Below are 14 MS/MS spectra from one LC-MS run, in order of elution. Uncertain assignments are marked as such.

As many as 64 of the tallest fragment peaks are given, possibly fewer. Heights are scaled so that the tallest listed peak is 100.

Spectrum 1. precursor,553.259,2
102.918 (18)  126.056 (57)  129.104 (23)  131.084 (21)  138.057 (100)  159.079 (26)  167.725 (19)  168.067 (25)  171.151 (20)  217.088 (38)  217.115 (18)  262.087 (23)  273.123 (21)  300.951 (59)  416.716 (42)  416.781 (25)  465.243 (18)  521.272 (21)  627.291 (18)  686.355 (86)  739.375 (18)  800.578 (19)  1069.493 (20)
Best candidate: SANM(ox)PNDNVK
Match probability: 0.90
Modifications: oxidation on M4; Theoretical neutral mass: 1104.4870 Da; Share of listed intensity explained: 24%; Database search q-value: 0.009; Observed mass: 1104.503 Da
Fragment annotation: 129.104: y1-18 | 131.084: a2 | 159.079: b2 | 273.123: b3 | 686.355: y6

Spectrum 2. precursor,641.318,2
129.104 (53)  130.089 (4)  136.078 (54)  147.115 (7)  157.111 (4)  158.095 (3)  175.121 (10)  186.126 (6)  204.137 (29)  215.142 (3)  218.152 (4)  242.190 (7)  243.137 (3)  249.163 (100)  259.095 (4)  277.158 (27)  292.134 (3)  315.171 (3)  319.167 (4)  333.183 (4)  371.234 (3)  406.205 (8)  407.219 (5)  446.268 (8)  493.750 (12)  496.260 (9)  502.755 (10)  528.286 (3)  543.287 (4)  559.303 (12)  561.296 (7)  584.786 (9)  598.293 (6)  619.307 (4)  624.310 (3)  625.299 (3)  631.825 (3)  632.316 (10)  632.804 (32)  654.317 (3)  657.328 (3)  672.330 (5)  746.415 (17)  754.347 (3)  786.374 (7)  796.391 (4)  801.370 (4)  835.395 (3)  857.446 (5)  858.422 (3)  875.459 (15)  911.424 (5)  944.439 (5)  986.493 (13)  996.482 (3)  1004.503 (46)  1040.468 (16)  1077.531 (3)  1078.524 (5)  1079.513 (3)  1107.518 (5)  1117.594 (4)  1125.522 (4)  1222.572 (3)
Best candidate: RELEEETGYR
Match probability: 0.99
Modifications: none; Theoretical neutral mass: 1280.5997 Da; Share of listed intensity explained: 24%; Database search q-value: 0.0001; Observed mass: 1280.621 Da
Fragment annotation: 136.078: imm. Y | 157.111: y1-18 | 158.095: y1-17 | 175.121: y1 | 496.260: y4 | 528.286: b4 | 625.299: y5 | 632.316: precursor-18^2+ | 632.804: precursor-17^2+ | 657.328: b5 | 754.347: y6 | 786.374: b6 | 944.439: b8 | 996.482: y8 | 1079.513: a9 | 1107.518: b9 | 1125.522: y9
Another precursor seems to contribute: LKEDSYQVDGK, charge 2, m/z 641.33; its peaks: 147.115: y1 | 204.137: y2 | 242.190: b2 | 319.167: y3 | 371.234: b3 | 796.391: y7 | 911.424: y8 | 1040.468: y9 | 1078.524: b9

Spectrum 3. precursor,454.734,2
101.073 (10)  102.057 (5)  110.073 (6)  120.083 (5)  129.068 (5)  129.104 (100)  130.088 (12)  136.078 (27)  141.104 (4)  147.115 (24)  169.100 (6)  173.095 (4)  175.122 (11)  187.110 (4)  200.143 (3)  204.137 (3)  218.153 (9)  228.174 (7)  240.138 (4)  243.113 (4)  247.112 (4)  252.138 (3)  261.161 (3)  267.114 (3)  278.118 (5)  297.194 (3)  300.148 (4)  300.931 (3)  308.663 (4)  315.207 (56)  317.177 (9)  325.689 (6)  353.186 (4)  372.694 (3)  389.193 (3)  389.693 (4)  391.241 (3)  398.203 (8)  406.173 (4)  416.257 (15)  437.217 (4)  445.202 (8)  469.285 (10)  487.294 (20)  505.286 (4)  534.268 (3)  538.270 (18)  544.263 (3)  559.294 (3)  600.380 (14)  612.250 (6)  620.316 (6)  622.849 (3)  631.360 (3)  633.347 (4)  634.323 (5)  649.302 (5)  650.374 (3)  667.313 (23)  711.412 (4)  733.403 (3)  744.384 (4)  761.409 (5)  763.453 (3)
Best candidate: (ac)-AKETFDR
Match probability: 0.85
Next best: something else, 0.15
Modifications: acetylation on the N-terminus; Theoretical neutral mass: 907.4399 Da; Share of listed intensity explained: 15%; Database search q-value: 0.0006; Observed mass: 907.453 Da
Fragment annotation: 102.057: imm. E | 120.083: imm. F | 175.122: y1 | 353.186: b3-18 | 389.693: y6-17^2+ | 398.203: y6^2+ | 437.217: y3 | 538.270: y4 | 649.302: y5-18 | 667.313: y5

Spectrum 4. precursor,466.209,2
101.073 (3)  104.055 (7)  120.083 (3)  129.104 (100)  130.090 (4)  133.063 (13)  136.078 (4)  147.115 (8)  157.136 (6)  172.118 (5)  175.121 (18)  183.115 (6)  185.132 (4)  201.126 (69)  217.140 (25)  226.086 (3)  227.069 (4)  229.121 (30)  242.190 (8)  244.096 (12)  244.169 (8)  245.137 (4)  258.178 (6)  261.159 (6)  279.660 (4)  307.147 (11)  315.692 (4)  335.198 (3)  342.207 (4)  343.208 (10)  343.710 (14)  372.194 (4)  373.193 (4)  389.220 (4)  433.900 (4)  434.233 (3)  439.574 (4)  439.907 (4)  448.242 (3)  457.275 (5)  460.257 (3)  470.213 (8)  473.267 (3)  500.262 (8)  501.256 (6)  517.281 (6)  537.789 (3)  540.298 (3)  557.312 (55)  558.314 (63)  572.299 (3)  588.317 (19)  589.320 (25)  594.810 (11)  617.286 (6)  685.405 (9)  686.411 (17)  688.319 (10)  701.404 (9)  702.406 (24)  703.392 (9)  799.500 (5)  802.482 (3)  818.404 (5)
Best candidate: DQAFYC(cam)K
Match probability: 0.90
Modifications: carbamidomethylation on C6; Theoretical neutral mass: 930.3906 Da; Share of listed intensity explained: 23%; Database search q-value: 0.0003; Observed mass: 930.403 Da
Fragment annotation: 101.073: imm. Q | 120.083: imm. F | 129.104: y1-18 | 130.090: y1-17 | 136.078: imm. Y | 147.115: y1 | 226.086: b2-18 | 227.069: b2-17 | 244.096: b2 | 307.147: y2 | 470.213: y3 | 617.286: y4 | 688.319: y5

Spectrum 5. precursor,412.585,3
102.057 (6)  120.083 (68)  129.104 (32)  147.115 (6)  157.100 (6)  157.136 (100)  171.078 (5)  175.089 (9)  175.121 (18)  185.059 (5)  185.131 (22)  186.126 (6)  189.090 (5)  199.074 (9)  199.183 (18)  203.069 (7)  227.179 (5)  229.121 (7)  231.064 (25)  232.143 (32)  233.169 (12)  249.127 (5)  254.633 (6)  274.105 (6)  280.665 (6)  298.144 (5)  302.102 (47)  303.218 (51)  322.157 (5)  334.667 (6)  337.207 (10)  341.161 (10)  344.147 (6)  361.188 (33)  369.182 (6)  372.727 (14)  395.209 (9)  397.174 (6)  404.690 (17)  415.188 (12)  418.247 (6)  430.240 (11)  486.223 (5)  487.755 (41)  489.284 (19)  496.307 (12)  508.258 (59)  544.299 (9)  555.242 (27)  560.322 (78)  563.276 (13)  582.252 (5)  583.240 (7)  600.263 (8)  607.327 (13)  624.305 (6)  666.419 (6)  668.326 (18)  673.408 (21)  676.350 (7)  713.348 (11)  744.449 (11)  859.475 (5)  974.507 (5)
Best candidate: unassigned
Observed mass: 1234.733 Da

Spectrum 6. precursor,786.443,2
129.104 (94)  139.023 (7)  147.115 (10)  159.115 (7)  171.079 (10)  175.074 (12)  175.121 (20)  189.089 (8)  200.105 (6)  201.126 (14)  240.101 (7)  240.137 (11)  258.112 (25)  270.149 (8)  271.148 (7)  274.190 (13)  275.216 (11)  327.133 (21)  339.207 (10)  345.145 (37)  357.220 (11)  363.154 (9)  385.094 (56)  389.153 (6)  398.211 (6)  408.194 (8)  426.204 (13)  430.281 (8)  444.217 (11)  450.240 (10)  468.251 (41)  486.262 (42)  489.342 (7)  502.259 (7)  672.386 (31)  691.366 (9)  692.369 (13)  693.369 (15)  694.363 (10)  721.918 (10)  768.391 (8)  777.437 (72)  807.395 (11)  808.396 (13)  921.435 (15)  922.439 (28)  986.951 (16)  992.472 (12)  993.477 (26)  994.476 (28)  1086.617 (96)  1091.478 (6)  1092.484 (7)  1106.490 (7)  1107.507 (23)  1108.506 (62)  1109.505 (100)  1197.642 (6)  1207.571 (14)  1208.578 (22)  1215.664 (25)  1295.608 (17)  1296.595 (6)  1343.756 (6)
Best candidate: EVKEPEEIETIKK
Match probability: 0.99
Modifications: none; Theoretical neutral mass: 1570.8454 Da; Share of listed intensity explained: 38%; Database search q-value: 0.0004; Observed mass: 1570.871 Da
Fragment annotation: 129.104: y1-18 | 147.115: y1 | 201.126: a2 | 275.216: y2 | 339.207: b3-18 | 357.220: b3 | 468.251: b4-18 | 486.262: b4 | 489.342: y4 | 672.386: y11^2+ | 721.918: y12^2+ | 777.437: precursor-18^2+ | 1086.617: y9 | 1197.642: y10-18 | 1215.664: y10 | 1343.756: y11

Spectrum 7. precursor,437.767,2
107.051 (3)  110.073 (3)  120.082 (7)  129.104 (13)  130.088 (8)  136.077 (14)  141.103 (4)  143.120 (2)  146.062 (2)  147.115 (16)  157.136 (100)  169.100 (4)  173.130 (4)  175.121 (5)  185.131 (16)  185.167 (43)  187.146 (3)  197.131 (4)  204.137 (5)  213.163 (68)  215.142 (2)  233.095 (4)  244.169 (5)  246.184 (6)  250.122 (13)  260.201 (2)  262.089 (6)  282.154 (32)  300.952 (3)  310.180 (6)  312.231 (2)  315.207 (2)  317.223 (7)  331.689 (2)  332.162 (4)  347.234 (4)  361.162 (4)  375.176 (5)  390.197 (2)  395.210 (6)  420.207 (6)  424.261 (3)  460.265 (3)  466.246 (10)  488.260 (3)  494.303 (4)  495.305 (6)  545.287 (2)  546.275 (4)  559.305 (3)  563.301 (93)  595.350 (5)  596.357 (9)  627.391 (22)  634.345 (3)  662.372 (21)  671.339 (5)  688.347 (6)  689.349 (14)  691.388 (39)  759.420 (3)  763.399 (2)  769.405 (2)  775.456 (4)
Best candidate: VLVPAYGR
Match probability: 0.99
Modifications: none; Theoretical neutral mass: 873.5072 Da; Share of listed intensity explained: 44%; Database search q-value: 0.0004; Observed mass: 873.519 Da
Fragment annotation: 136.077: imm. Y | 141.103: internal PA-28 | 169.100: internal PA | 175.121: y1 | 185.167: a2 | 197.131: internal VP | 213.163: b2 | 282.154: y5^2+ | 312.231: b3 | 331.689: y6^2+ | 395.210: y3 | 466.246: y4 | 546.275: y5-17 | 563.301: y5 | 662.372: y6 | 775.456: y7

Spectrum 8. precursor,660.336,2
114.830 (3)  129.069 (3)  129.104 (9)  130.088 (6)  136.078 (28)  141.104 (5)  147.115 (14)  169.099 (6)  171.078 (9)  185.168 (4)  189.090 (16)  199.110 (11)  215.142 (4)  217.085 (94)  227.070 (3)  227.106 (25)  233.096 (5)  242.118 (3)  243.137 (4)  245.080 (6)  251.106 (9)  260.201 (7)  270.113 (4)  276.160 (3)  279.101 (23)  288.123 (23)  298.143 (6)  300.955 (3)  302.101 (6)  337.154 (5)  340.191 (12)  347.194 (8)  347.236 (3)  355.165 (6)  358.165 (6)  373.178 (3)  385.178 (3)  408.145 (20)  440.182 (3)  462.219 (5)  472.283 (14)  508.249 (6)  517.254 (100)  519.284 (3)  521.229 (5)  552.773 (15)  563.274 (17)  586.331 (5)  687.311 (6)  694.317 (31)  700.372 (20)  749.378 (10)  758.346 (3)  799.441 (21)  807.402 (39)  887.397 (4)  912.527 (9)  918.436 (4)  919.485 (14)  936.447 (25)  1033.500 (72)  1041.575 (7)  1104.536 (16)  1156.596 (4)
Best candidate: YDELVNNPDIK
Match probability: 0.99
Modifications: none; Theoretical neutral mass: 1318.6405 Da; Share of listed intensity explained: 24%; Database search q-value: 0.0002; Observed mass: 1318.657 Da
Fragment annotation: 129.104: y1-18 | 130.088: y1-17 | 136.078: imm. Y | 147.115: y1 | 251.106: a2 | 260.201: y2 | 279.101: b2 | 358.165: internal DEL | 408.145: b3 | 472.283: y4 | 521.229: b4 | 586.331: y5 | 700.372: y6 | 799.441: y7 | 912.527: y8 | 1041.575: y9 | 1156.596: y10
Another precursor seems to contribute: TDAPELMTDAEK, charge 2, m/z 660.81; its peaks: 217.085: b2 | 276.160: y2 | 288.123: b3 | 347.194: y3 | 385.178: b4 | 563.274: y5 | 694.317: y6 | 758.346: b7 | 807.402: y7 | 936.447: y8 | 1033.500: y9 | 1104.536: y10

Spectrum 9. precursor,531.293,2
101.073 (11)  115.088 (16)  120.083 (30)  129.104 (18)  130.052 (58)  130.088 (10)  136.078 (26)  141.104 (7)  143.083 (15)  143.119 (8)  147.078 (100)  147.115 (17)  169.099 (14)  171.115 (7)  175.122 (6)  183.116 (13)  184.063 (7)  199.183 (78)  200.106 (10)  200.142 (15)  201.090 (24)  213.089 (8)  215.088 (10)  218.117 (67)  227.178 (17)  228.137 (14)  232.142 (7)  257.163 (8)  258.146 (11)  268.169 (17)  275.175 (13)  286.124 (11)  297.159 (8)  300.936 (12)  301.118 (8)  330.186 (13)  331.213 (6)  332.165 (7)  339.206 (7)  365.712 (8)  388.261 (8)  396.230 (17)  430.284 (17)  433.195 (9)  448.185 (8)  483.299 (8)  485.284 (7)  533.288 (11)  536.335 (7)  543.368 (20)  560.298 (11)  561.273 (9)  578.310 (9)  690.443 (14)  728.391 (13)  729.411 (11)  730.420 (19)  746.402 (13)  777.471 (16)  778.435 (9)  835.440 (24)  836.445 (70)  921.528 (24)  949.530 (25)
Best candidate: QVSVYPAVAQ
Match probability: 0.55
Next best: AM(ox)IVDQIQK, 0.10; something else, 0.35
Different peptides fit this precursor.
Observed mass: 1060.571 Da
Fragment annotation (top candidate): 130.052: y1-17 | 136.078: imm. Y | 147.078: y1 | 200.142: a2 | 201.090: y2-17 | 218.117: y2 | 228.137: b2 | 297.159: b3-18 | 396.230: b4-18

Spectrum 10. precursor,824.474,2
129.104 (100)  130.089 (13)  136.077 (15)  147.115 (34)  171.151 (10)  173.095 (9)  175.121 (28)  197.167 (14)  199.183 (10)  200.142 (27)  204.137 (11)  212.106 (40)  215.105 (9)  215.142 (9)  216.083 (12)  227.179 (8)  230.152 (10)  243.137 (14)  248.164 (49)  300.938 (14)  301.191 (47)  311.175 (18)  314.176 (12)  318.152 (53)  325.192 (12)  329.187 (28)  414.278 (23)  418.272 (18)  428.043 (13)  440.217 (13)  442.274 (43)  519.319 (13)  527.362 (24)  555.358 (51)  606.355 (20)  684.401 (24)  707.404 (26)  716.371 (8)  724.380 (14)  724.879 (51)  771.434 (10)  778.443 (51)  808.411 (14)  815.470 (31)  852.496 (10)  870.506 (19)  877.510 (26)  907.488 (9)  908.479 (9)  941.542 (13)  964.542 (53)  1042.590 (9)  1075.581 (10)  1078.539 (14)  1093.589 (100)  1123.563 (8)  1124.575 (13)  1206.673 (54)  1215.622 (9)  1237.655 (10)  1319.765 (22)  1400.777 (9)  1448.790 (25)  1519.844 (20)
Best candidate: KATIFLTDTPAQITK
Match probability: 0.75
Next best: KEALTSKPAYKAANR, 0.05; something else, 0.20
Different peptides fit this precursor.
Observed mass: 1646.933 Da
Fragment annotation (top candidate): 129.104: y1-18 | 130.089: y1-17 | 147.115: y1 | 200.142: b2 | 230.152: y2-18 | 248.164: y2 | 301.191: b3 | 414.278: b4 | 815.470: precursor-18^2+ | 1519.844: y14

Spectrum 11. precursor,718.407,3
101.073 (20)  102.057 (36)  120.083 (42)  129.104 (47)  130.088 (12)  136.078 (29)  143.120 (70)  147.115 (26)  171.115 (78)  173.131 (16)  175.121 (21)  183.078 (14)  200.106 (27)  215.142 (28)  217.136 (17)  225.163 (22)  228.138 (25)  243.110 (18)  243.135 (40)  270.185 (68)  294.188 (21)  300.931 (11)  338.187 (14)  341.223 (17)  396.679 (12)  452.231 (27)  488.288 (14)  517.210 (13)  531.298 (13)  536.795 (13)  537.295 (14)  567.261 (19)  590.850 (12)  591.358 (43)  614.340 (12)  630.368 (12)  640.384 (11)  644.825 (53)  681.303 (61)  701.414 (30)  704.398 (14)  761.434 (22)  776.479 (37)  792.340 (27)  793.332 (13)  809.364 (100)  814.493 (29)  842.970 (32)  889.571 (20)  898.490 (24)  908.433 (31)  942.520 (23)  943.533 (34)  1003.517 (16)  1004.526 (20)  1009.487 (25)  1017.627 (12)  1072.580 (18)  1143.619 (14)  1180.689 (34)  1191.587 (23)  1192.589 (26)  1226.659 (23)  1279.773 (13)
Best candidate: GLVAQYNGAVYQIGKPTVFK
Match probability: 0.99
Modifications: none; Theoretical neutral mass: 2152.1681 Da; Share of listed intensity explained: 43%; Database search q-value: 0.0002; Observed mass: 2152.199 Da
Fragment annotation: 101.073: imm. Q | 120.083: imm. F | 129.104: y1-18 | 130.088: y1-17 | 136.078: imm. Y | 143.120: a2 | 147.115: y1 | 171.115: b2 | 228.138: internal GAV | 270.185: b3 | 294.188: y2 | 341.223: b4 | 590.850: y10^2+ | 591.358: y5 | 614.340: b6-18 | 640.384: y11^2+ | 761.434: y14^2+ | 776.479: y7 | 842.970: y15^2+ | 889.571: y8 | 898.490: y16-17^2+ | 942.520: y17^2+ | 1017.627: y9 | 1180.689: y10
Another precursor seems to contribute: KPYVVNIEEATVQNDNYR, charge 3, m/z 718.04; its peaks: 175.121: y1 | 338.187: y2 | 452.231: y3 | 567.261: y4 | 681.303: y5 | 809.364: y6 | 814.493: b7 | 908.433: y7 | 943.533: b8 | 1009.487: y8 | 1072.580: b9 | 1143.619: b10

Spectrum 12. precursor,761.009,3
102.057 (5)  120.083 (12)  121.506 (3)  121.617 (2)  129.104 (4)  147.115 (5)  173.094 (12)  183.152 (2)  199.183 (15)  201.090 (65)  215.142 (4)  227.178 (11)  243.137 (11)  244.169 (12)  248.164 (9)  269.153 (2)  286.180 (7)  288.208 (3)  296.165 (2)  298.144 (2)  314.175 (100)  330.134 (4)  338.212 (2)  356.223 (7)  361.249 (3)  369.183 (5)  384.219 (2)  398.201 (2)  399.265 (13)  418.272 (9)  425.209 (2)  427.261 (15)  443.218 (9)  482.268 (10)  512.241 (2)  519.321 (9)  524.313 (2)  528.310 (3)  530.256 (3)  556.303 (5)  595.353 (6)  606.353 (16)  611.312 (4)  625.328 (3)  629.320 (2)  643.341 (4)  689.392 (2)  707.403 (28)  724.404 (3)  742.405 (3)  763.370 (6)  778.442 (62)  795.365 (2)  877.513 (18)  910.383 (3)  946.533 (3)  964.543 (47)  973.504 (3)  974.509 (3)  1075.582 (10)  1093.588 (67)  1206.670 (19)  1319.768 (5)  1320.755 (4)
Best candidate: LAEEHDTVEEAFDNM(ox)MDIR
Match probability: 0.35
Next best: LAEEHDTVEEAFDNMM(ox)DIR, 0.25; something else, 0.40
The doubt is over which residue is modified.
Observed mass: 2280.005 Da
Fragment annotation (top candidate): 102.057: imm. E | 120.083: imm. F | 286.180: a3 | 288.208: y2 | 296.165: b3-18 | 314.175: b3 | 425.209: b4-18 | 443.218: b4 | 910.383: y7

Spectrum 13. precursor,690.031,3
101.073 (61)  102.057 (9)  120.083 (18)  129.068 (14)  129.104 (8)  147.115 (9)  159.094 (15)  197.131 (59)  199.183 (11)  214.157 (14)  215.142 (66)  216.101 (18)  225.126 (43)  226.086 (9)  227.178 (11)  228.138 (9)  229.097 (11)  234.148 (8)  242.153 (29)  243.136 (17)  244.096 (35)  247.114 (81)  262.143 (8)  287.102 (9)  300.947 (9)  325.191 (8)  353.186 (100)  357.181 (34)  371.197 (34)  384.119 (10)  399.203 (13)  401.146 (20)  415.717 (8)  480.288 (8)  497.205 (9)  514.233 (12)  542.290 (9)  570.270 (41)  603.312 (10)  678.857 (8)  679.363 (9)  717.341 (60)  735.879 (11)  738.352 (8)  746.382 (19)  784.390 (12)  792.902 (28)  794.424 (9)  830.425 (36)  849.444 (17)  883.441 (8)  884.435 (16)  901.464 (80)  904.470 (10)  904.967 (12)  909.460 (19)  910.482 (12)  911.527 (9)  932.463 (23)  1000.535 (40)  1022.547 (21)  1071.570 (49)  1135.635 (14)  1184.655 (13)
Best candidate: ELQINNGDIAVALFGNHDK
Match probability: 0.99
Modifications: none; Theoretical neutral mass: 2067.0385 Da; Share of listed intensity explained: 67%; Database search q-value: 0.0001; Observed mass: 2067.071 Da
Fragment annotation: 101.073: imm. Q | 102.057: a1 | 120.083: imm. F | 129.104: y1-18 | 147.115: y1 | 214.157: internal LQ-28 | 215.142: a2 | 225.126: b2-18 | 228.138: internal IN | 229.097: internal NN | 242.153: internal LQ | 243.136: b2 | 262.143: y2 | 287.102: internal NGD | 353.186: b3-18 | 357.181: internal GDIA | 371.197: b3 | 399.203: y3 | 401.146: internal NNGD | 415.717: y7^2+ | 570.270: y5 | 678.857: y13^2+ | 679.363: y13^2+ isotope | 717.341: y6 | 735.879: y14^2+ | 784.390: y15-17^2+ | 792.902: y15^2+ | 830.425: y7 | 849.444: y16^2+ | 884.435: y8-17 | 901.464: y8 | 904.470: y17-18^2+ | 904.967: y17-17^2+ | 1000.535: y9 | 1071.570: y10 | 1184.655: y11

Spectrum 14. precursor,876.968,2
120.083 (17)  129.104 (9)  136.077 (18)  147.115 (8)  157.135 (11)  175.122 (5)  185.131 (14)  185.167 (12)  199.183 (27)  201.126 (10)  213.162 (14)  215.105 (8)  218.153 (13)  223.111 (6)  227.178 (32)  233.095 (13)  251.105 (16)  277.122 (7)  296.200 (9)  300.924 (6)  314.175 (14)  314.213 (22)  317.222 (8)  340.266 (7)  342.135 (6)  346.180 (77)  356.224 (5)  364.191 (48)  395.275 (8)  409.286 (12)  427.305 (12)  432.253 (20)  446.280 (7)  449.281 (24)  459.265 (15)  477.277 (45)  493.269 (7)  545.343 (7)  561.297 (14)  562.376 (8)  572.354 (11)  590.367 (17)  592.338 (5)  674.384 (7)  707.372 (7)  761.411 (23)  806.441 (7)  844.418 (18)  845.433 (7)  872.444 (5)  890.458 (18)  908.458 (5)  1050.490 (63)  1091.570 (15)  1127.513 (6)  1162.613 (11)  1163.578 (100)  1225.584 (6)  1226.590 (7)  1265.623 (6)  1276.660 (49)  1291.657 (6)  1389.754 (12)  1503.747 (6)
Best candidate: YSLLILC(cam)ESIEDVAK
Match probability: 0.99
Modifications: carbamidomethylation on C7; Theoretical neutral mass: 1751.9015 Da; Share of listed intensity explained: 73%; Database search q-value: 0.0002; Observed mass: 1751.921 Da
Fragment annotation: 129.104: y1-18 | 136.077: imm. Y | 147.115: y1 | 199.183: internal LL-28 | 201.126: y2-17 | 215.105: internal DV | 218.153: y2 | 223.111: a2 | 227.178: internal LL | 233.095: b2-18 | 251.105: b2 | 296.200: internal SLL-18 | 314.213: internal SLL | 317.222: y3 | 340.266: internal LLI | 346.180: b3-18 | 364.191: b3 | 432.253: y4 | 449.281: a4 | 459.265: b4-18 | 477.277: b4 | 561.297: y5 | 572.354: b5-18 | 590.367: b5 | 674.384: y6 | 761.411: y7 | 872.444: y8-18 | 890.458: y8 | 1050.490: y9 | 1163.578: y10 | 1276.660: y11 | 1389.754: y12

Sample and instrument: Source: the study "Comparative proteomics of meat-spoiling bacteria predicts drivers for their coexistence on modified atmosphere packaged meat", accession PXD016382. Five meat-spoiling bacteria (Brochothrix thermosphacta and four lactic acid bacteria of the genera Carnobacterium and Leuconostoc) were grown in a meat simulation medium under constant aeration with air, 100% N2, 30% CO2/70% O2 or 30% CO2/70% N2. The study asks how oxygen and carbon dioxide reshape each species' proteome, using label-free quantitative proteomics of exponential-phase cells from triplicate cultures. Sample details: material: bacterial cells; medium: meat simulation medium; time: exponential growth phase. The digesting enzyme was trypsin. Data were collected with HCD fragmentation on Q Exactive HF-X.